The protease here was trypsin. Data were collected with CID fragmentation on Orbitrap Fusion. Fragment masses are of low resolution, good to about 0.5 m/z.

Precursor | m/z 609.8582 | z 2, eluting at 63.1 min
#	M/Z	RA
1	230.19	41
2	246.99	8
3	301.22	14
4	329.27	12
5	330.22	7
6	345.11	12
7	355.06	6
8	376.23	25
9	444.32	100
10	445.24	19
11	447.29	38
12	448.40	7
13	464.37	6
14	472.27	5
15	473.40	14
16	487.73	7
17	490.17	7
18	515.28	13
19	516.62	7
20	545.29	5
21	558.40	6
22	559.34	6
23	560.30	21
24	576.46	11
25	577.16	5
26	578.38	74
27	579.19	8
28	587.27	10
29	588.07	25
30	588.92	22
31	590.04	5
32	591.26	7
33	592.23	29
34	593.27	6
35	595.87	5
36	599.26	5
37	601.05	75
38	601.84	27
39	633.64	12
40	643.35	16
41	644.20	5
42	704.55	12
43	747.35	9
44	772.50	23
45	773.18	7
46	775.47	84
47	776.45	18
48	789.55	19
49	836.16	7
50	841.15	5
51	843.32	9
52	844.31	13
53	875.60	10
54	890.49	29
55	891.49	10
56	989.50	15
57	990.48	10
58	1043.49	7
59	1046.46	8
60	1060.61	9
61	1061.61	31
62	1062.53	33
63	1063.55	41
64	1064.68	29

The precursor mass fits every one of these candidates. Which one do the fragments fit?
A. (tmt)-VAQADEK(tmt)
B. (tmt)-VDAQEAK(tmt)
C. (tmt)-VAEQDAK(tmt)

B, peptide (tmt)-VDAQEAK(tmt).

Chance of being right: 99%
Fragment matches: 376.23 y1 +K(tmt), 447.29 y2 +A, 576.46 y3 +E, 704.55 y4 +Q, 775.47 y5 +A, 890.49 y6 +D, 329.27 b1 +(tmt)-V, 444.32 b2 +D, 515.28 b3 +A, 643.35 b4 +Q, 772.50 b5 +E, 843.32 b6 +A, 558.40 y3-H2O, 559.34 y3-NH3, 301.22 a1, 601.05 prec-H2O 2+, 445.24 b2 isotope, 448.40 y2 isotope, 644.20 b4 isotope, 776.45 y5 isotope, 891.49 y6 isotope